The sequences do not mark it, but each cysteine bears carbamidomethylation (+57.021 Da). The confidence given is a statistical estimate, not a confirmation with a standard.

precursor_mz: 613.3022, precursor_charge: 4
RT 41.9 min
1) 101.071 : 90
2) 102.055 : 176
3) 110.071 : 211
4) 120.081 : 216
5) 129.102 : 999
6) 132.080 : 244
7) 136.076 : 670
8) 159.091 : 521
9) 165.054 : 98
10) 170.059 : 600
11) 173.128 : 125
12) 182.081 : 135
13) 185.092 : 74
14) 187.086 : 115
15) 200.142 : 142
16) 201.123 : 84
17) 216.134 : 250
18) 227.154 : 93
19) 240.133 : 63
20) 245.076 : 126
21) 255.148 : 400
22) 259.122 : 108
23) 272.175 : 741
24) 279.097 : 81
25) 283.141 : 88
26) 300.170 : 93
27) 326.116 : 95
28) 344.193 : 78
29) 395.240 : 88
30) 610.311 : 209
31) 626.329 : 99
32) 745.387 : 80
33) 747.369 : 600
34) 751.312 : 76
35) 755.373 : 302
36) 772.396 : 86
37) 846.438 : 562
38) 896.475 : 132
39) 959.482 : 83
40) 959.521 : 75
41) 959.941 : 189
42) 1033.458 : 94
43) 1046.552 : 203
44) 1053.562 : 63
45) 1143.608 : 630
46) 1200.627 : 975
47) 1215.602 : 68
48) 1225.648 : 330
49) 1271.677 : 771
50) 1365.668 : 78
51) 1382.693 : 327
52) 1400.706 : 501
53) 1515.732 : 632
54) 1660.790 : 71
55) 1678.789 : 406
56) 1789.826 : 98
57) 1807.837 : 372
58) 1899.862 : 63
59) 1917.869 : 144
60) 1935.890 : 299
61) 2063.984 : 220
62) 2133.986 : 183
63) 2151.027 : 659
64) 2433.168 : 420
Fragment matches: 326.12 = y2; 610.31 = y4; 747.37 = y5; 846.44 = y6; 959.52 = y7; 1046.55 = y8; 1143.61 = y9; 1200.63 = y10; 1400.71 = y12; 1515.73 = y13; 1678.79 = y14; 1807.84 = y15; 1935.89 = y16; 2063.98 = y17; 2151.03 = y18; 755.37 = y19+++; 300.17 = b2; 772.40 = b6; 1382.69 = y12-H2O; 1660.79 = y14-H2O; 1789.83 = y15-H2O; 1917.87 = y16-H2O; 959.94 = y16-NH3++; 2133.99 = y18-NH3; 626.33 = b5-NH3; 1033.46 = b8-NH3; 272.18 = a2; 173.13 = int IS-CO; 185.09 = int PS; 201.12 = int IS; 216.13 = int SK; 245.08 = int DE; 279.10 = int YD; 344.19 = int SKQ; 101.07 = imm Q; 102.06 = imm E; 110.07 = imm H; 120.08 = imm F; 136.08 = imm Y; 159.09 = imm W
Proposed sequence: WISKQEYDEAGPSIVHRKCF
Estimated confidence: 0.99
Mods: only the fixed ones
Theoretical neutral mass: 2449.1849 Da
Error: -2.1 ppm
Cleavages seen: 16 of 19

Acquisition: Derived from Mus musculus. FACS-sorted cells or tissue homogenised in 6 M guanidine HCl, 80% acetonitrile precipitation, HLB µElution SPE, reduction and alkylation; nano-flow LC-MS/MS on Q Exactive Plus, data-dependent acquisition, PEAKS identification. The experiment did not involve protease digestion of the sample.